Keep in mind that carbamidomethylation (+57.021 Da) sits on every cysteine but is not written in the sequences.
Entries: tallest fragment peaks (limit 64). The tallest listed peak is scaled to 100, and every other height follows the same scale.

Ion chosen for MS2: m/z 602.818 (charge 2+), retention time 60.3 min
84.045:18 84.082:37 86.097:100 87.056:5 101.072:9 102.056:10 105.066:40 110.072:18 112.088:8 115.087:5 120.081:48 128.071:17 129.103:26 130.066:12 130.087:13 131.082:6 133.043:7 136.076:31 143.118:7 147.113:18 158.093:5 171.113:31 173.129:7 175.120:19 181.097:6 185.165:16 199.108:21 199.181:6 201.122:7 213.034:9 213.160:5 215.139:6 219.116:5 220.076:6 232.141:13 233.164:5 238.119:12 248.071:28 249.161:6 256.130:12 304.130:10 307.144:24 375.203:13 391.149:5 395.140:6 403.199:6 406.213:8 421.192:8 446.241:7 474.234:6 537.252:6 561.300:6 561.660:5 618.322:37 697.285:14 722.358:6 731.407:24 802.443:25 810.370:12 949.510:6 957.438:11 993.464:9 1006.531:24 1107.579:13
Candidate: PTGFALGSIEGR [99%]
Modifications: none; Formula: C53H85N15O17; Monoisotopic mass: 1203.6248 Da; Bond coverage: 9 of 11; Order taken from the database: S8-E10
Peak annotations: 84.045 = imm E-H2O, 86.097 = imm L/I, 102.056 = imm E, 112.088 = imm R-NH3, 120.081 = imm F, 158.093 = y1-NH3, 171.113 = a2, 173.129 = internal SI-CO, 175.120 = y1, 181.097 = b2-H2O, 199.108 = b2, 201.122 = internal SI, 232.141 = y2, 238.119 = b3-H2O, 256.130 = b3, 375.203 = a4, 403.199 = b4, 446.241 = a5, 474.234 = b5, 561.300 = y5, 618.322 = y6, 731.407 = y7, 802.443 = y8, 949.510 = y9, 1006.531 = y10, 1107.579 = y11

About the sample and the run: The sample material stems from Homo sapiens. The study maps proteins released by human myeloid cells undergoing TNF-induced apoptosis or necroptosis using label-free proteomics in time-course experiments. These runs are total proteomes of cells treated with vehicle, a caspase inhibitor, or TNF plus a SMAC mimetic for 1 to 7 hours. The sample: treatment: vehicle (DMSO); time: 7 h; method: label-free. The peptides come from proteins digested with trypsin. Fragmentation type: HCD.